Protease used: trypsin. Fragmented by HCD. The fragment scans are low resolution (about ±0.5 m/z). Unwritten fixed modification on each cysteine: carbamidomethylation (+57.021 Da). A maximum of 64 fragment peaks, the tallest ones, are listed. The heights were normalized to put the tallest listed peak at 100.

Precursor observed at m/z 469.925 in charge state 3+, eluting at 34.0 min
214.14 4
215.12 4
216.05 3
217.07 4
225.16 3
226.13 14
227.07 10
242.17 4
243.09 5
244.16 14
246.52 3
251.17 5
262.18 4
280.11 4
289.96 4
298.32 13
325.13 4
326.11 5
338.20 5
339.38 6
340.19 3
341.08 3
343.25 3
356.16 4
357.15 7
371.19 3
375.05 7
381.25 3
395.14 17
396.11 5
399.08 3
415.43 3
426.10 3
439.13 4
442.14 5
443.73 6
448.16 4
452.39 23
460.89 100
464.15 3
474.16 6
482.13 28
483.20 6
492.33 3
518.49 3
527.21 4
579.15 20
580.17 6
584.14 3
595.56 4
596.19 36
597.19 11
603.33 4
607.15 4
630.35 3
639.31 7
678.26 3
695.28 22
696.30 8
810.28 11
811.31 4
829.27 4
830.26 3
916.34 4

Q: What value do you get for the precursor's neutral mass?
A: The m/z less the proton mass (1.00728), all multiplied by 3, is 1406.753 Da.

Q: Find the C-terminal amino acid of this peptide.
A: It is arginine (R).

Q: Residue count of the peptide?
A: It has 12 residues.

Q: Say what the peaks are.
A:
375.05 → y3
603.33 → y5
829.27 → y7
527.21 → y9++
242.17 → b2
579.15 → b5
244.16 → y2-H2O
580.17 → b5 isotope

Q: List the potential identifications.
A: {"IQLHSPEEVLSR": "99%"}

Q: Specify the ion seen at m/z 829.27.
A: The ion at m/z 829.27 is y7, corresponding to the last 7 residues (PEEVLSR), charge 1+.

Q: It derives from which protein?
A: Uncharacterized protein YclD (yclD, C0SPB5), residues 133 to 144.

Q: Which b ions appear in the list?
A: b2 and b5.

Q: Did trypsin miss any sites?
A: Count: 0.